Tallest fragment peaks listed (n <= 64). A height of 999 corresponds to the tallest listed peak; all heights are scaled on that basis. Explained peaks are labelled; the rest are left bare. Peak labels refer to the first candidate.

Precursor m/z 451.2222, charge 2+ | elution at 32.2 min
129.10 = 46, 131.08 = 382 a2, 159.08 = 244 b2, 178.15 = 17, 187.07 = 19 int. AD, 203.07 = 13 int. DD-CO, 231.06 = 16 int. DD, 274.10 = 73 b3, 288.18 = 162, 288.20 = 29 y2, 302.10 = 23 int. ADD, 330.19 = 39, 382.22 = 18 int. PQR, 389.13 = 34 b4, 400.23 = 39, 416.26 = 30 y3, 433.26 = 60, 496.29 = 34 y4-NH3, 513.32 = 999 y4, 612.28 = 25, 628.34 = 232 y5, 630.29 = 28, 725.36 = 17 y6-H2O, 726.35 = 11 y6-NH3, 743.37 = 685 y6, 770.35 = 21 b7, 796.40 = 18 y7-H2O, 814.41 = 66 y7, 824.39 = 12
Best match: SADDPQRL (0.99)
Modifications: none | Formula: C36H60N12O15 | Share of listed intensity explained: 87% | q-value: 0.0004 | From protein: Maestro heat-like repeat-containing protein family member 6 (MROH6, A6NGR9) | Location: 371-378 | Species: Homo sapiens

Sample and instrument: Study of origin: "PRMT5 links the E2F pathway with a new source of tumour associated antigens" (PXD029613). Taxonomy: Homo sapiens. Conditions of this sample: strain: HCT116; material: colon cancer cells. Prep note: protease digestion skipped. Source instrument: Orbitrap Fusion Lumos.